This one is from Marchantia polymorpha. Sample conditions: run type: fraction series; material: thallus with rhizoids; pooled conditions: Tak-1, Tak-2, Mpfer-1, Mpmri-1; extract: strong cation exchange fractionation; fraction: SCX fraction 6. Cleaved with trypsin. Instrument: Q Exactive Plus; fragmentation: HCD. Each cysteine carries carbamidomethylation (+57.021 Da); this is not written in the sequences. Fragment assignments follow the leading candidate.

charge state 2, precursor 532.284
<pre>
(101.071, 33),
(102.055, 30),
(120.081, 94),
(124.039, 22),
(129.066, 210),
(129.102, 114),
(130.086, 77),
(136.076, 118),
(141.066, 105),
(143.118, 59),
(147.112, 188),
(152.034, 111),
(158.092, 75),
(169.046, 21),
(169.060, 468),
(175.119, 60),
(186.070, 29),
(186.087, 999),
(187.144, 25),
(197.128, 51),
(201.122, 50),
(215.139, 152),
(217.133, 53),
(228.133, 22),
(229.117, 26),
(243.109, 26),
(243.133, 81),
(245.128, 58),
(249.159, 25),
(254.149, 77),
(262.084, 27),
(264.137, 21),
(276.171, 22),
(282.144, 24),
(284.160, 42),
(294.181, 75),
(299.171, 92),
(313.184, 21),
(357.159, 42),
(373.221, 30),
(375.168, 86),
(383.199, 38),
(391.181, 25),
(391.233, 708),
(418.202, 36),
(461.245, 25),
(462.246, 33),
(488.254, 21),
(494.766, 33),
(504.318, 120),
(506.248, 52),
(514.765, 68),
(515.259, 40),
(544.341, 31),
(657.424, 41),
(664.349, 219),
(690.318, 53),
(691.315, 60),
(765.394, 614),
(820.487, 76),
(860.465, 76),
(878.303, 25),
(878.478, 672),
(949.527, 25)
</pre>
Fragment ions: {"b2": 186.087, "y3": 391.233, "y7": 878.478, "y6": 765.394, "b2-NH3": 169.060, "y5": 664.349, "y1": 147.112, "int LT": 215.139, "y4": 504.318, "y1-H2O": 129.102, "immonium F": 120.081, "b3": 299.171, "int LTC": 375.168, "y1-NH3": 130.086, "y7-H2O": 860.465, "a2": 158.092, "y2": 294.181, "int PF": 245.128, "int PF-CO": 217.133, "int LT-H2O": 197.128, "int LTC-H2O": 357.159, "y6++": 383.199, "y8-H2O++": 494.766, "immonium Q": 101.071, "y3-H2O": 373.221, "int TC": 262.084, "int LT-CO": 187.144, "b3-NH3": 282.144, "y2-H2O": 276.171, "int LTCL": 488.254}
Proposed sequence: GQLTCLPFK 0.99
Modifications: only the fixed ones
Organism: Marchantia polymorpha